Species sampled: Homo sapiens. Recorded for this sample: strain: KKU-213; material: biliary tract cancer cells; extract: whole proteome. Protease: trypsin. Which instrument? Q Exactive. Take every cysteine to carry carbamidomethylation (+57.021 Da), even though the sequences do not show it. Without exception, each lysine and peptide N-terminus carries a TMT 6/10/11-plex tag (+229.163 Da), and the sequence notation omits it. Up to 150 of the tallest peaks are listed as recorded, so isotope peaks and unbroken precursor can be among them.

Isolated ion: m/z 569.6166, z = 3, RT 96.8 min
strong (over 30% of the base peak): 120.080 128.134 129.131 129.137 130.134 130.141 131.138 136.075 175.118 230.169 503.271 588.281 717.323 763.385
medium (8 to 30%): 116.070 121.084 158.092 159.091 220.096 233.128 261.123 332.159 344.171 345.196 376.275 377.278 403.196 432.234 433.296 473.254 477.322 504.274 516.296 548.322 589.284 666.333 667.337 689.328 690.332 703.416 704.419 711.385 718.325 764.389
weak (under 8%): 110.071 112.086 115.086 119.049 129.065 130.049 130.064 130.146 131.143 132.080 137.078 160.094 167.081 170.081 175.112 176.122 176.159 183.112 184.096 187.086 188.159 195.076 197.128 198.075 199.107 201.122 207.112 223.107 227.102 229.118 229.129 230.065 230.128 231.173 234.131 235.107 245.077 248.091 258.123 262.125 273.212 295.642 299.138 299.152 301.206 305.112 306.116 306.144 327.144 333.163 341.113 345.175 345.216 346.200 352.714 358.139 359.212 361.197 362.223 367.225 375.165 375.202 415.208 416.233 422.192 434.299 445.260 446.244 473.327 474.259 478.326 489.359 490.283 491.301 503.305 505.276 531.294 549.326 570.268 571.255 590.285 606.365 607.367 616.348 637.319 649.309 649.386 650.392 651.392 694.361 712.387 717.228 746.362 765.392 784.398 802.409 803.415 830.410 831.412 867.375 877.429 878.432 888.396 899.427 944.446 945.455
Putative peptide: DQDELNPYAAWR
Assignment confidence: 99%
Monoisotopic mass: 1705.8263 Da
Error: +1.0 ppm
Share of listed intensity explained: 71%
Backbone bonds with an ion: 11 of 11
Organism: Homo sapiens
Neutral mass: 1705.828 Da
Assigned peaks: imm(R-NH3) (112.09) | tag reporter (128.13) | tag reporter (129.13) | tag reporter (129.14) | tag reporter (130.13) | tag reporter (130.14) | tag reporter (130.15) | tag reporter (131.14) | tag reporter (131.14) | imm(Y) (136.08) | imm(Y) isotope (137.08) | y(1)-NH3 (158.09) | imm(W) (159.09) | imm(W) isotope (160.09) | y(1) (175.12) | y(1) isotope (176.12) | int. YA-CO (207.11) | int. AW-CO (230.13) | whole tag (230.17) | whole tag isotope (231.17) | int. PY-CO (233.13) | int. PY-CO isotope (234.13) | int. YA (235.11) | int. DE (245.08) | int. AW (258.12) | int. PY (261.12) | int. PY isotope (262.13) | int. YAA (306.14) | int. PYA (332.16) | int. PYA isotope (333.16) | y(2)-NH3 (344.17) | y(2)-NH3 isotope (345.18) | b(1) (345.20) | b(1) isotope (346.20) | y(2) (361.20) | int. NPY (375.17) | int. PYAA (403.20) | y(3)-NH3 (415.21) | y(3) (432.23) | a(2) (445.26) | b(2) (473.25) | b(2) isotope (474.26) | y(4) (503.27) | y(4) isotope (504.27) | y(4) 2nd isotope (505.28) | b(3)-NH3 (571.26) | b(3) (588.28) | b(3) isotope (589.28) | b(3) 2nd isotope (590.29) | y(5)-NH3 (649.31) | y(5) (666.33) | y(5) isotope (667.34) | a(4) (689.33) | a(4) isotope (690.33) | b(4) (717.32) | b(4) isotope (718.33) | y(6)-NH3 (746.36) | y(6) (763.39) | y(6) isotope (764.39) | y(6) 2nd isotope (765.39) | a(5) (802.41) | a(5) isotope (803.42) | b(5) (830.41) | b(5) isotope (831.41) | y(7) (877.43) | y(7) isotope (878.43) | b(6) (944.45) | b(6) isotope (945.46)